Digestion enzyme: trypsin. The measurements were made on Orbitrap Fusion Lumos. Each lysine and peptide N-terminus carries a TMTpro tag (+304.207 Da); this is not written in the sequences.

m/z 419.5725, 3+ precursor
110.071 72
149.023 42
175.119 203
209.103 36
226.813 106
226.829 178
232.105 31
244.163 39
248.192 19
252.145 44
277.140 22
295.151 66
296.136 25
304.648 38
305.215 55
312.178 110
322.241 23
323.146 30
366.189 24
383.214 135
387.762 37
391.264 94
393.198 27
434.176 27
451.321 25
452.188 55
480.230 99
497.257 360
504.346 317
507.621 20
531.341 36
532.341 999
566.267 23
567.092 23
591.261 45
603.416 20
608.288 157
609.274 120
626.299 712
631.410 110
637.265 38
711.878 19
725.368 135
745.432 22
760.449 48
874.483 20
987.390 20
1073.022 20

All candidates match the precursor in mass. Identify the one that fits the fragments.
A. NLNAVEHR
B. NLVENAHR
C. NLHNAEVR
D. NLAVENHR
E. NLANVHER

Answer: B

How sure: secure, 99%
Peak identities:
110.071: immonium H
175.119: y(1)
209.103: int. AH
295.151: y(2)-NH3
304.648: y(5)-H2O²⁺
305.215: intact tag
312.178: y(2)
323.146: int. NAH
366.189: y(3)-NH3
383.214: y(3)
391.264: a(1)
452.188: int. ENAH
480.230: y(4)-NH3
497.257: y(4)
504.346: a(2)
532.341: b(2)
603.416: a(3)
608.288: y(5)-H2O
609.274: y(5)-NH3
626.299: y(5)
631.410: b(3)
725.368: y(6)
760.449: b(4)